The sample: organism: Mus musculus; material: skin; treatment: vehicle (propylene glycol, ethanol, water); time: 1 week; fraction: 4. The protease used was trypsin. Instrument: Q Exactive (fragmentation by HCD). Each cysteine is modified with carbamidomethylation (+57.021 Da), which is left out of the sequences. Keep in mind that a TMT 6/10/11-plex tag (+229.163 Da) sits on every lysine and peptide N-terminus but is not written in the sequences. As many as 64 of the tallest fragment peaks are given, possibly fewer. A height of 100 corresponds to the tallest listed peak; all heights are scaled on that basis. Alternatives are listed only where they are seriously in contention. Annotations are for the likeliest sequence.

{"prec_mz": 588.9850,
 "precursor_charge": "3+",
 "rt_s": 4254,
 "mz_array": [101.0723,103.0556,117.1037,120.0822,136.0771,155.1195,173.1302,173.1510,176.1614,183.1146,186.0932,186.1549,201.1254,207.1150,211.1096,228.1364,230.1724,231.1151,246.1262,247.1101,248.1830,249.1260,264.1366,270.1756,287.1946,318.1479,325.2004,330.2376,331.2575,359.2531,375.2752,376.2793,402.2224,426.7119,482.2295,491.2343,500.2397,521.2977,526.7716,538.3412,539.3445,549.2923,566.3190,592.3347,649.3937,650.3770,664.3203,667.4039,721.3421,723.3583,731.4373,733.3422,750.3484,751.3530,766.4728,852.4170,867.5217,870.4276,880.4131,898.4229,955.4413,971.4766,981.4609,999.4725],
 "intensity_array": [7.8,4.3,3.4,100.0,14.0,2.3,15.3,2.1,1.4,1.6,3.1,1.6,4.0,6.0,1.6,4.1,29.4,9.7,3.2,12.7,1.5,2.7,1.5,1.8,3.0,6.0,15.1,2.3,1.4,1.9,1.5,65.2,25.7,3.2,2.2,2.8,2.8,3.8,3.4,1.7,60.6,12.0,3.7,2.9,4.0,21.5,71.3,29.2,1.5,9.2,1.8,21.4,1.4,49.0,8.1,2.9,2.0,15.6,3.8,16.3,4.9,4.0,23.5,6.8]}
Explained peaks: Imm-F (120.0822), b4+ (664.3203), y1+ (376.2793), y2+ (539.3445), b5+ (751.3530), whole tag (230.1724), y3+ (667.4039), b2+ (402.2224), b7-H2O+ (981.4609), y3-NH3+ (650.3770), b5-H2O+ (733.3422), b6+ (898.4229), a6+ (870.4276), int(TV-CO) (173.1302), Imm-Y (136.0771), b3+ (549.2923), int(FT-H2O) (231.1151), a5+ (723.3583), y4+ (766.4728), Imm-Q (101.0723), b7+ (999.4725), int(VQ) (228.1364), y3-H2O+ (649.3937), a7+ (971.4766), int(TV) (201.1254), a3+ (521.2977), b6-H2O+ (880.4131), b1+ (287.1946), int(FT) (249.1260), y5+ (867.5217), y1-NH3+ (359.2531), y2++ (270.1756), int(TV-H2O) (183.1146)
Matches:
1. GDFDSFTVQYK (prob. 99%)
Molecular formula: C76[13C]8H123N15[15N]2O24 | Error: +11.1 ppm | Backbone bonds with an ion: 10 of 10 | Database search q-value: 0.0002 | Residues the ladder does not order: none